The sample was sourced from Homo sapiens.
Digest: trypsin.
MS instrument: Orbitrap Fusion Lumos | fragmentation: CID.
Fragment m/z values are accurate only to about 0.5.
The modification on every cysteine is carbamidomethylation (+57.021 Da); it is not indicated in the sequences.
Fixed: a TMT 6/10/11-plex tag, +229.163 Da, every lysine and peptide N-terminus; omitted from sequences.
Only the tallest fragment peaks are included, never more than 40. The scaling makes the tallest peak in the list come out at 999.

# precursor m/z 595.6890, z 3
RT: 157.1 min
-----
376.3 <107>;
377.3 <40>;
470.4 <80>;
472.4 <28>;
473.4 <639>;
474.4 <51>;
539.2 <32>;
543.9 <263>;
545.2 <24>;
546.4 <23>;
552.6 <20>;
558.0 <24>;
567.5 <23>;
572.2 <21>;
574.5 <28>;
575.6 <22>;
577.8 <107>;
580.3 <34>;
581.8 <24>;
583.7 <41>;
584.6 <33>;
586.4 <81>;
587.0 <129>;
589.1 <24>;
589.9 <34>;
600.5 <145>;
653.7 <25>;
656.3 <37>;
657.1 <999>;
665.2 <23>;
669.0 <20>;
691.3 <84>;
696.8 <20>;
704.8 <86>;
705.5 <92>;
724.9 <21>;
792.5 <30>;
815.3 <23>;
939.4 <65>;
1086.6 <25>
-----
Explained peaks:
376.3: y1 +K
473.4: y2 +P
586.4: y3 +L
704.8: y10²⁺
377.3: b1 +F
792.5: b5
939.4: b6 +F
470.4: b6²⁺
1086.6: b7 +F
543.9: b7²⁺
600.5: b8²⁺ +L
657.1: b9²⁺ +L
474.4: y2 iso1
Ranked matches:
#1 FMNAVFFLLPK | very strong
Modified residues: only the fixed ones; Calculated mass: 1784.0465 Da; Share of listed intensity explained: 72%; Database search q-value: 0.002; Protein match: DNA-dependent protein kinase catalytic subunit (PRKDC, P78527); Location: 2378-2388; Residues the ladder does not order: M2-V5